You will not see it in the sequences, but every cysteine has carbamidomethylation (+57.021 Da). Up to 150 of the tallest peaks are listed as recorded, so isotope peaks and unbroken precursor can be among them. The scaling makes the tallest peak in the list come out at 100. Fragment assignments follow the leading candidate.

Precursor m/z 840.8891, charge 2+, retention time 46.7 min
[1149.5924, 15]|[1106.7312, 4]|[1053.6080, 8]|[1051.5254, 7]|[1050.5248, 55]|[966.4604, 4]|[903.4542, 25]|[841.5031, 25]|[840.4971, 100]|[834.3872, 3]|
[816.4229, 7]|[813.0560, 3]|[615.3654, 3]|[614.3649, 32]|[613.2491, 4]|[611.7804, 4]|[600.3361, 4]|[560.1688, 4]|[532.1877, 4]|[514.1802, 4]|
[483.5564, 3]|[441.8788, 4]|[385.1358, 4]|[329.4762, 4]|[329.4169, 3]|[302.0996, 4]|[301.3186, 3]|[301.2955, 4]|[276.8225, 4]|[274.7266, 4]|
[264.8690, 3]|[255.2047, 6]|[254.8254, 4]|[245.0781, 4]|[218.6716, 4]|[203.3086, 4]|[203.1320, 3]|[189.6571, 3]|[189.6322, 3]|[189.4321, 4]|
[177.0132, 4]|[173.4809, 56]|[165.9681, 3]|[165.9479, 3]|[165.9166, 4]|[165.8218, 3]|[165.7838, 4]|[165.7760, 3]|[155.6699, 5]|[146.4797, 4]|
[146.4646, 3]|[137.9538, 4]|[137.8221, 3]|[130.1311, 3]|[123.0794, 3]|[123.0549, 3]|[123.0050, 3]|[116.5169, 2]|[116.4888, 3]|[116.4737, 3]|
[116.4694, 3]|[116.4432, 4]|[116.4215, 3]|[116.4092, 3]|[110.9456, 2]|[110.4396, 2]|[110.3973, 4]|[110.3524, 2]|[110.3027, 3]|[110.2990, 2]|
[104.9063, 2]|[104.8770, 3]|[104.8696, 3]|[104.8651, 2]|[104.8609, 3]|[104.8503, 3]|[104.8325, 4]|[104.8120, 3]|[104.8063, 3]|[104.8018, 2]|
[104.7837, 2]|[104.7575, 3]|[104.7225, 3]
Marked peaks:
614.3649,y6
816.4229,y8 +SD
903.4542,y9 +S
1050.5248,y10 +F
1149.5924,y11 +V
302.0996,b3 +ADD
532.1877,b5 +ET
514.1802,b5-H2O
613.2491,b6-H2O
615.3654,y6 M+1
1051.5254,y10 M+1
Best hit: ADDETVFSSDPVATAR
Chance of being right: 0.90
Modified residues: none
Calculated mass: 1679.7639 Da
Taxon: Nitratidesulfovibrio vulgaris
Observed mass: 1679.764 Da

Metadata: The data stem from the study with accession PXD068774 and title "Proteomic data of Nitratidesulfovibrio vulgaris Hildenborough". The material is from Nitratidesulfovibrio vulgaris str. Hildenborough. Sample conditions: strain: Hildenborough DSM 644; material: whole cell pellet; treatment: no sulfamethoxazole; dose: 0 µM; medium: hydrogen, acetate, sulfate; time: day 31, late stationary phase; extract: tryptic digest of crude extract. Protease used: trypsin. Instrument and fragmentation method: Orbitrap Fusion, HCD.